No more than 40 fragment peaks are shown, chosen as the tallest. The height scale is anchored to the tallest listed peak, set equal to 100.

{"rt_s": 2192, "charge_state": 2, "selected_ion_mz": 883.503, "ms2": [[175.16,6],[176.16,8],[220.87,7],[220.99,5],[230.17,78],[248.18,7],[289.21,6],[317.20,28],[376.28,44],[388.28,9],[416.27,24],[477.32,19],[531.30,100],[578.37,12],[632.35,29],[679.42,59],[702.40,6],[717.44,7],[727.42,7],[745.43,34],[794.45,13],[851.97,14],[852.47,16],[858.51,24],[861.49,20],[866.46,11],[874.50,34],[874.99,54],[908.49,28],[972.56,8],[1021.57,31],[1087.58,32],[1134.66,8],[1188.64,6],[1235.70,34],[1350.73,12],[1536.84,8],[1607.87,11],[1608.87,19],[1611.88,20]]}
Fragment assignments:
ion	m/z
whole tag	230.17
a1	289.21
b1	317.20
y1	376.28
a2	388.28
b2	416.27
y2	477.32
b3	531.30
y3	578.37
b4	632.35
y4	679.42
a5	717.44
b5-18	727.42
b5	745.43
y5	794.45
b6	858.51
p-18^2+	874.50
p-17^2+	874.99
y6	908.49
b7	972.56
y7	1021.57
b8	1087.58
y8	1134.66
b9	1188.64
y9	1235.70
y10	1350.73
Top candidate: [+229.1629]-SVDTILNDTTTK[+229.1629], probability 99%
Modifications: a TMT 6/10/11-plex tag on the N-terminus and a TMT 6/10/11-plex tag on K12; Theoretical neutral mass: 1764.9875 Da; Share of listed intensity explained: 83%; Cleavages seen: 11 of 11; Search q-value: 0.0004; Source protein: PPM-type phosphatase domain-containing protein (E8L03_11380, A0ABX6NHG9); Protein's organism: Oceanidesulfovibrio marinus; Precursor neutral mass: 1764.991 Da; Termini: one end was not made by the enzyme; Order not fixed by the main ion series: none

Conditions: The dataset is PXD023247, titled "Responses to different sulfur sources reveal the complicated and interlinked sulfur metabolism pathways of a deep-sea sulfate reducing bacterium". Biological source: Oceanidesulfovibrio marinus. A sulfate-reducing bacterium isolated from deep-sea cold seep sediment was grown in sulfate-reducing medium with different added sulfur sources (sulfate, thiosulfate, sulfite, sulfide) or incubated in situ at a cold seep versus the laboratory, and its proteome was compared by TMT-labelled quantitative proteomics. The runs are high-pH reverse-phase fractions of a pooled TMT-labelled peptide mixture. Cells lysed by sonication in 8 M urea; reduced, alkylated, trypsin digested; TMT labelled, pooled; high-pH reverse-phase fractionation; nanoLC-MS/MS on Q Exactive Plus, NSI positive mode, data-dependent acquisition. Peptides were produced with trypsin as the protease. Note that the data were acquired on Q Exactive Plus with HCD fragmentation.